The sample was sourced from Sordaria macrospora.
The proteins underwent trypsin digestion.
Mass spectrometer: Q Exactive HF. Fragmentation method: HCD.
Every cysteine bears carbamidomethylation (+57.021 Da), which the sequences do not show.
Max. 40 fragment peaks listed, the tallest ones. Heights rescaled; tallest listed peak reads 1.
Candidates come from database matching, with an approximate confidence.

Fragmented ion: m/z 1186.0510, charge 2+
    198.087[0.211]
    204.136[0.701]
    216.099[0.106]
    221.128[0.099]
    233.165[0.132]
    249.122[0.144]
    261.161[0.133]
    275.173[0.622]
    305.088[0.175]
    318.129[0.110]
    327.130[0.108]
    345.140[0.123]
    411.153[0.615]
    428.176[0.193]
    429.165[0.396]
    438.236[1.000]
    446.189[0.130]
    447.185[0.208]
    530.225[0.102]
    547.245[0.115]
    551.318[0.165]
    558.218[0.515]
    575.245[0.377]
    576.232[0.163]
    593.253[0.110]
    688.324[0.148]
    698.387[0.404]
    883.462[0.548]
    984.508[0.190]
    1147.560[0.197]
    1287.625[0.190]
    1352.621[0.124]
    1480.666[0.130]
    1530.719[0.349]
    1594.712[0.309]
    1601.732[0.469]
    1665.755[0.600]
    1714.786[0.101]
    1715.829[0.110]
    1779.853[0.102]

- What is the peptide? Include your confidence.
  QSETFIANEGM[Oxidation]YTGQFIYAGK
Probability: 99%
Competing matches: n/a

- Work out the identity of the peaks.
  204.136: y2
275.173: y3
438.236: y4
551.318: y5
698.387: y6
883.462: y8
984.508: y9
1147.560: y10
1480.666: y13
1594.712: y14
1665.755: y15
216.099: b2
345.140: b3
446.189: b4
593.253: b5
1530.719: y14-CH4SO
198.087: b2-H2O
327.130: b3-H2O
428.176: b4-H2O
429.165: b4-NH3
575.245: b5-H2O
576.232: b5-NH3
688.324: b6-H2O
221.128: TF-CO internal
233.165: FI-CO internal
249.122: TF internal
261.161: FI internal
318.129: SET internal

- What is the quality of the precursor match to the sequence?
  The error is +1.5 ppm relative to the theoretical m/z of 1186.0492.

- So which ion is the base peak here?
  m/z 438.236 = y4; the last 4 residues (YAGK), charge 1+.